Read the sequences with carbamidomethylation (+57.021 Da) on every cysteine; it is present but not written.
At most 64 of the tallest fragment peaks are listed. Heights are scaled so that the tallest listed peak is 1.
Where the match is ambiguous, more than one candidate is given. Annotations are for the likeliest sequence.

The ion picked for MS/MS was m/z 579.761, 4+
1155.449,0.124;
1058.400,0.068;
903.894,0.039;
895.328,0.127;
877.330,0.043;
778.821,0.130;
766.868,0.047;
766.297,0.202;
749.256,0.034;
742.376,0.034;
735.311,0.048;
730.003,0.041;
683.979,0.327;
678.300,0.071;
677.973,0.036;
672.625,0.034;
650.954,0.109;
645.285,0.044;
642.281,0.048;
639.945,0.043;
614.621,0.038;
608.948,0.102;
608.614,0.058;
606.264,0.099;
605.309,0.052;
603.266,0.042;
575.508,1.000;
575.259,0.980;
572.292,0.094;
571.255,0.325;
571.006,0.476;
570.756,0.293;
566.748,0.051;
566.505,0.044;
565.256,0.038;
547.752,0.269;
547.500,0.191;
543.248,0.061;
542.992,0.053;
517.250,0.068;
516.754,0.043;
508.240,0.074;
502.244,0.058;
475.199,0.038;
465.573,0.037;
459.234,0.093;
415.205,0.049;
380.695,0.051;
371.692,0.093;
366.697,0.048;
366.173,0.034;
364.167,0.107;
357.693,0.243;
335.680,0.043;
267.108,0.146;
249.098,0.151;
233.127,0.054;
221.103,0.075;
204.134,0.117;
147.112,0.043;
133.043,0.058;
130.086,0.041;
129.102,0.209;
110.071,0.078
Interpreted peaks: y(1) +K = 147.11, y(2) +G = 204.13, y(3) +C = 364.17, y(5) +NQ = 606.26, y(6) +C = 766.30, y(7) +E = 895.33, y(8) +Y = 1058.40, y(9) +P = 1155.45, y(10)(2+) +K = 642.28, y(12)(2+) +GE = 735.31, y(13)(2+) +S = 778.82, y(16)(3+) +RTH = 650.95, y(17)(3+) +V = 683.98, y(18)(4+) +H = 547.50, b(2) +EH = 267.11, b(3) +V = 366.17, b(6)(2+) +RTH = 380.70, b(9)(2+) +SGE = 517.25, b(15)(3+) = 608.95, y(1)-H2O = 129.10, y(1)-NH3 = 130.09, y(4)-NH3 = 475.20, y(6)-NH3 = 749.26, y(7)-H2O = 877.33, b(2)-H2O = 249.10, b(5)-H2O = 605.31, b(6)-H2O = 742.38, b(6)-H2O(2+) = 371.69, b(7)-H2O(2+) = 415.21, b(9)-H2O(2+) = 508.24, b(10)-H2O(2+) = 572.29, b(13)-H2O(2+) = 766.87, b(15)-H2O(2+) = 903.89, p-H2O(4+) = 575.26, p-NH3(4+) = 575.51, immonium H = 110.07, immonium C(cam) = 133.04, y(18)(4+) M+1 = 547.75
Ranked matches:
1. EHVRTHSGEKPYECNQCGK - 99%
Theoretical neutral mass: 2315.0171 Da
Precursor neutral mass: 2315.015 Da

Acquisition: Fragmentation was carried out by HCD. Origin: chemical peptide synthesis.